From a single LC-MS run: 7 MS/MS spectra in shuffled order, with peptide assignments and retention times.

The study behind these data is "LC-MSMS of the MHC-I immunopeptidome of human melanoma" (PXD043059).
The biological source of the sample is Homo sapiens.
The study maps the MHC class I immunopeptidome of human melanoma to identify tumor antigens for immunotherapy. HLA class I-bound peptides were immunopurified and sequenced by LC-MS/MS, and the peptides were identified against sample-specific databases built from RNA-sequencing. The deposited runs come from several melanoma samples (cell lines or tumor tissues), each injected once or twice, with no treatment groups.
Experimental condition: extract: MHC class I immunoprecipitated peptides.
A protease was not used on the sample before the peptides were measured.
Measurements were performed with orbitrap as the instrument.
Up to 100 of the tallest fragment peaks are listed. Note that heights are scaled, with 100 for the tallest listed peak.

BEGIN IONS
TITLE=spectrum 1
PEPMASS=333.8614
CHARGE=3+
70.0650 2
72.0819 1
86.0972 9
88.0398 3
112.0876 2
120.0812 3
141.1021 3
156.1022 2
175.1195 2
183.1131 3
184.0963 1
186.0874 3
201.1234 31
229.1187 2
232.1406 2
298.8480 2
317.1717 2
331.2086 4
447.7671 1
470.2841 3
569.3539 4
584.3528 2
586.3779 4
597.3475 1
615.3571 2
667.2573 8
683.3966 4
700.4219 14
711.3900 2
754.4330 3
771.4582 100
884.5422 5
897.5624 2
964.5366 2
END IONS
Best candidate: DLANVRVGR - 99%
Matched peaks:
- y1, 175.12
- y2, 232.14
- y3, 331.21
- y5, 586.38
- y6, 700.42
- y7, 771.46
- y8, 884.54
- b2, 229.12
- y4-NH3, 470.28
- y5-NH3, 569.35
- y6-NH3, 683.40
- y7-NH3, 754.43
- a1, 88.04
- a2, 201.12
- internal-AN, 186.09
- imm. V, 72.08
- imm. L/I, 86.10
- imm. R-NH3, 112.09
Retention time: 40.5 min

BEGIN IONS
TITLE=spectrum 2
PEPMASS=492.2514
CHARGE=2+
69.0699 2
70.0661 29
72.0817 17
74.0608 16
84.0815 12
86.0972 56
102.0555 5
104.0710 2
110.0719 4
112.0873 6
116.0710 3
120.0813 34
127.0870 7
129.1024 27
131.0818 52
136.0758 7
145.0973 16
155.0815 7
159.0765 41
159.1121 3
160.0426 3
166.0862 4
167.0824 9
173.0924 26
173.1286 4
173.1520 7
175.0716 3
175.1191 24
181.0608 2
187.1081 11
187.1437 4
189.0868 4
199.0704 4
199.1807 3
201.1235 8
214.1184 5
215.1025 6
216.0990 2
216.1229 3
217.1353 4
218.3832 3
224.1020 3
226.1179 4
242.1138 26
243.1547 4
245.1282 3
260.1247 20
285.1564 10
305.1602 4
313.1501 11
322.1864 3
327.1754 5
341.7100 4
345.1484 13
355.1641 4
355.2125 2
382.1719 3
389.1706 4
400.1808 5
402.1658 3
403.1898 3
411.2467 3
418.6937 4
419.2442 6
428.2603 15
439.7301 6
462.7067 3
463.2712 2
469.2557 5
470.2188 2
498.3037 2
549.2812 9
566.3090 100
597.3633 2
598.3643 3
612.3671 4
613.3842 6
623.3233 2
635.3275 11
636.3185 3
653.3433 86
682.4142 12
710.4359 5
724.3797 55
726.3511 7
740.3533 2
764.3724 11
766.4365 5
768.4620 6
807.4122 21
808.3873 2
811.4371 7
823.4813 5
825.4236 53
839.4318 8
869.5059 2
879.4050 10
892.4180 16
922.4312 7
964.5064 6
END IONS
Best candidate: SATASPFFR - 99%
Matched peaks:
- y1, 175.12
- y2, 322.19
- y3, 469.26
- y4, 566.31
- y5, 653.34
- y5^2, 327.18
- y6, 724.38
- y7, 825.42
- b2, 159.08
- b3, 260.12
- y2-NH3, 305.16
- y4-NH3, 549.28
- y5-H2O, 635.33
- y5-NH3, 636.32
- y7-H2O, 807.41
- y8-H2O^2, 439.73
- b3-H2O, 242.11
- b4-H2O, 313.15
- b5-H2O, 400.18
- a2, 131.08
- internal-AT-CO, 145.10
- internal-AT-H2O, 155.08
- internal-AT, 173.09
- internal-PF-CO, 217.14
- internal-PF, 245.13
- imm. P, 70.07
- imm. T, 74.06
- imm. R-NH3, 112.09
- imm. F, 120.08
Retention time: 57.3 min

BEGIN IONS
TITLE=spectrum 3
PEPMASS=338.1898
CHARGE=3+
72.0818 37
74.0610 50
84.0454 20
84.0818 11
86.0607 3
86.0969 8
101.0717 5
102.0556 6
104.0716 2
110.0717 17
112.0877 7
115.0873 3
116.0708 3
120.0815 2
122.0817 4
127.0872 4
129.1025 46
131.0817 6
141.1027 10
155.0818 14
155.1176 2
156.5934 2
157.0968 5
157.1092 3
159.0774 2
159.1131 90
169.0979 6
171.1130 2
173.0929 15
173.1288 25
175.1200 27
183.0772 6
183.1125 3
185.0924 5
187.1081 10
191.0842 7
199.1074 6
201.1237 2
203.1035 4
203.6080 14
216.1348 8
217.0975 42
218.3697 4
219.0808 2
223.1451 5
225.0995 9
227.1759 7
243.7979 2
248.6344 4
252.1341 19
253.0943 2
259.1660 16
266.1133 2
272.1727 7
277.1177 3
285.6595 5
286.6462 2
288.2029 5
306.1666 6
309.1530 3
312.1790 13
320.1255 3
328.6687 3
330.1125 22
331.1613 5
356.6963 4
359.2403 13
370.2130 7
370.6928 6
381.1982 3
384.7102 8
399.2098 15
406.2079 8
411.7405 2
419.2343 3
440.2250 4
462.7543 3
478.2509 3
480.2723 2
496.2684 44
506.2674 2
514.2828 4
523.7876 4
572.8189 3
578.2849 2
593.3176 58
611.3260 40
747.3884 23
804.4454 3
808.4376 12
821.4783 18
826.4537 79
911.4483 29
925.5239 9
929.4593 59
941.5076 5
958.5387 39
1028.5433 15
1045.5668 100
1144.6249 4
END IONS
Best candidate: SVSKDHALR - 99%
Matched peaks:
- y1, 175.12
- y2, 288.20
- y3, 359.24
- y5, 611.33
- y5^2, 306.17
- y6^2, 370.21
- y7, 826.45
- y8, 925.52
- b2, 187.11
- y1-H2O, 157.11
- y5-H2O, 593.32
- y7-H2O, 808.44
- b2-H2O, 169.10
- a2, 159.11
- internal-SKD, 331.16
- imm. V, 72.08
- imm. K-NH3, 84.08
- imm. L/I, 86.10
- imm. H, 110.07
- imm. R-NH3, 112.09
Retention time: 14.7 min

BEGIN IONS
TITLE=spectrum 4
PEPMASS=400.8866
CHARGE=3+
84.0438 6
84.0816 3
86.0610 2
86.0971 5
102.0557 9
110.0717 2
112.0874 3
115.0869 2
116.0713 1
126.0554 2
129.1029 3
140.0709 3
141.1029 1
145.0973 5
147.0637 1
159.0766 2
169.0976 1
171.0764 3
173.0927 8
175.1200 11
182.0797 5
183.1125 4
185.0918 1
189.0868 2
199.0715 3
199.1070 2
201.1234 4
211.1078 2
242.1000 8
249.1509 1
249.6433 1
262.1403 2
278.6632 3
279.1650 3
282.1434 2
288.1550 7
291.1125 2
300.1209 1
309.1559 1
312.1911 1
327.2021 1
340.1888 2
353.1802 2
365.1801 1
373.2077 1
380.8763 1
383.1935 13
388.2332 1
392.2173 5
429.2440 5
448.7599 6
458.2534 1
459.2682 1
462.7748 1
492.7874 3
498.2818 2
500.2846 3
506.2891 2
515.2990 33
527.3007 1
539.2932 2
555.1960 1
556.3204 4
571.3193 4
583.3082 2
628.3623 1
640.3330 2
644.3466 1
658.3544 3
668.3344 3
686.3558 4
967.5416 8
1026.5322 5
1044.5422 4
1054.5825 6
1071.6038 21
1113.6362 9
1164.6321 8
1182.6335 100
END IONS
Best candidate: ESALREPSRR - 95%
Matched peaks:
- y1, 175.12
- y4, 515.30
- y5, 644.35
- y8^2, 492.79
- y9, 1071.60
- b6, 686.36
- b9, 1026.53
- y4-NH3, 498.28
- y4-H2O^2, 249.15
- y4-NH3^2, 249.64
- y6-NH3^2, 392.22
- y7-NH3^2, 448.76
- y8-NH3, 967.54
- y9-NH3, 1054.58
- y9-H2O^2, 527.30
- b2-H2O, 199.07
- b4-H2O, 383.19
- b5-H2O, 539.29
- b6-H2O, 668.33
- a1, 102.06
- a2, 189.09
- a6, 658.35
- imm. E-H2O, 84.04
- imm. L/I, 86.10
- imm. R-NH3, 112.09
Retention time: 19.1 min

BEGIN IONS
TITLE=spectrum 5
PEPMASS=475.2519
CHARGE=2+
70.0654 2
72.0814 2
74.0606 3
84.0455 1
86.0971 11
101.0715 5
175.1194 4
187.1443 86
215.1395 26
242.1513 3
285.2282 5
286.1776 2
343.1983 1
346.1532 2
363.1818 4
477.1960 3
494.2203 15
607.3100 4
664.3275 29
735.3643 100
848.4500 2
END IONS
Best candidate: TLAGIMGMR - 99%
Matched peaks:
- y1, 175.12
- y3, 363.18
- y4, 494.22
- y5, 607.31
- y6, 664.33
- y7, 735.36
- y8, 848.45
- b2, 215.14
- b3, 286.18
- b4, 343.20
- y3-NH3, 346.15
- y4-NH3, 477.20
- a1, 74.06
- a2, 187.14
- internal-LAG, 242.15
- imm. L/I, 86.10
Retention time: 67.4 min

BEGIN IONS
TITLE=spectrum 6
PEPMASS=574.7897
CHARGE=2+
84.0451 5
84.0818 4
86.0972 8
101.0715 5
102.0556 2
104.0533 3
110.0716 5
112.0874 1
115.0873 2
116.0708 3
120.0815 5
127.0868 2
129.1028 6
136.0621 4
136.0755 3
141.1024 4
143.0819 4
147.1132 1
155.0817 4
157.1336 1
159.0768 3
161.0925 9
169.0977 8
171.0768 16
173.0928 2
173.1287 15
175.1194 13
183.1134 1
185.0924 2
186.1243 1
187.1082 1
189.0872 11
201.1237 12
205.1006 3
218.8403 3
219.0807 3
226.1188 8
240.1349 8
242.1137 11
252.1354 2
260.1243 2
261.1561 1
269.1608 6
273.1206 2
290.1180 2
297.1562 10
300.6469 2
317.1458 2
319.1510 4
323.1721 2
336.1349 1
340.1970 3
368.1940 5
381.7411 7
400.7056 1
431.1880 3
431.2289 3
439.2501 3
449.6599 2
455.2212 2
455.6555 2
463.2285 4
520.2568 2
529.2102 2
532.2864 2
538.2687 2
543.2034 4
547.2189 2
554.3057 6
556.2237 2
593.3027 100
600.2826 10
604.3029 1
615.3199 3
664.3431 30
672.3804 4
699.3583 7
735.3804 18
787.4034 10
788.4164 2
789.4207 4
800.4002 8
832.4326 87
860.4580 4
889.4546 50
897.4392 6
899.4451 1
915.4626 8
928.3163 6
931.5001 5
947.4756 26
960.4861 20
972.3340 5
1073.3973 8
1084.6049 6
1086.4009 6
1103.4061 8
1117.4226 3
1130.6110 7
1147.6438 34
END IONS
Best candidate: TSAGPAAPGTYR - 99%
Matched peaks:
- y1, 175.12
- y5, 593.30
- y6, 664.34
- y7, 735.38
- y7^2, 368.19
- y8, 832.43
- y9, 889.45
- y10, 960.49
- b2, 189.09
- b3, 260.12
- b4, 317.15
- b2-H2O, 171.08
- b3-H2O, 242.11
- a2, 161.09
- internal-AA-CO, 115.09
- internal-GP-CO, 127.09
- internal-PA-CO, 141.10
- internal-AA, 143.08
- internal-GP, 155.08
- internal-SA, 159.08
- internal-PA, 169.10
- internal-AGP, 226.12
- internal-PAA, 240.13
- internal-AGPA, 297.16
- imm. R-NH3, 112.09
- imm. Y, 136.08
Retention time: 32.9 min

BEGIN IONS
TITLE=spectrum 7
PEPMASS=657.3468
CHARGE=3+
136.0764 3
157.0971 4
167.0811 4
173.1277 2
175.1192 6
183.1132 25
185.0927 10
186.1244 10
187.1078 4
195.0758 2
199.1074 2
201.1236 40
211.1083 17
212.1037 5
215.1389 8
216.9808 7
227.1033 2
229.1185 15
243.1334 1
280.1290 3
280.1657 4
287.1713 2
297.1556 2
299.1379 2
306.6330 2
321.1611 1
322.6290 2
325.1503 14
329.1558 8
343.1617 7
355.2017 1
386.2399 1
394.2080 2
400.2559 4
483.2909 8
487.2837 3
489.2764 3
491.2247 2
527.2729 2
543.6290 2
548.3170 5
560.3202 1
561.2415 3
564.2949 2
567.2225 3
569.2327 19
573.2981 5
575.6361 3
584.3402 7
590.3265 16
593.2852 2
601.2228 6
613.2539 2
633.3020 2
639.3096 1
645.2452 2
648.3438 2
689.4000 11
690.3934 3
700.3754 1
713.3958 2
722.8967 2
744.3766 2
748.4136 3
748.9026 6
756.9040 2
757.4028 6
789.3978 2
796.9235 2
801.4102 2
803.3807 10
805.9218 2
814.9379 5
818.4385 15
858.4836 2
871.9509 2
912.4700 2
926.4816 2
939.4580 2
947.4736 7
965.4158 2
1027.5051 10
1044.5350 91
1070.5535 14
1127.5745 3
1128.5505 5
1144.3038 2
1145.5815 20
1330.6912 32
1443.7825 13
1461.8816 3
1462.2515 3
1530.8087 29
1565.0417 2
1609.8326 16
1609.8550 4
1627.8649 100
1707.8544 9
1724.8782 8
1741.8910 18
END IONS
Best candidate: EVNPSLGKTPEEVTRTVN - 99%
Matched peaks:
- y4, 489.28
- y5, 590.33
- y6, 689.40
- y7, 818.44
- y8, 947.47
- y9, 1044.54
- y10, 1145.58
- y10^2, 573.30
- y12, 1330.69
- y13, 1443.78
- y14, 1530.81
- y15, 1627.86
- y16, 1741.89
- b2, 229.12
- b3, 343.16
- b9, 926.48
- y7-NH3, 801.41
- y9-NH3, 1027.51
- y10-H2O, 1127.57
- y10-NH3, 1128.55
- y10-H2O^2, 564.29
- y13-H2O^2, 713.40
- y14-H2O^2, 756.90
- y14-NH3^2, 757.40
- y15-H2O, 1609.86
- y15-NH3^2, 805.92
- y16-NH3, 1724.88
- y17-NH3^2, 912.47
- b2-H2O, 211.11
- b3-H2O, 325.15
- a2, 201.12
- internal-PS-CO, 157.10
- internal-PS-H2O, 167.08
- internal-PS, 185.09
- internal-GK, 186.12
- internal-TP, 199.11
- internal-NP, 212.10
- internal-PE, 227.10
- internal-GKT, 287.17
- internal-NPS, 299.14
- internal-SLGK, 386.24
- internal-LGKT, 400.26
- internal-PSLGK, 483.29
- internal-PSLGKT, 584.34
Retention time: 51.3 min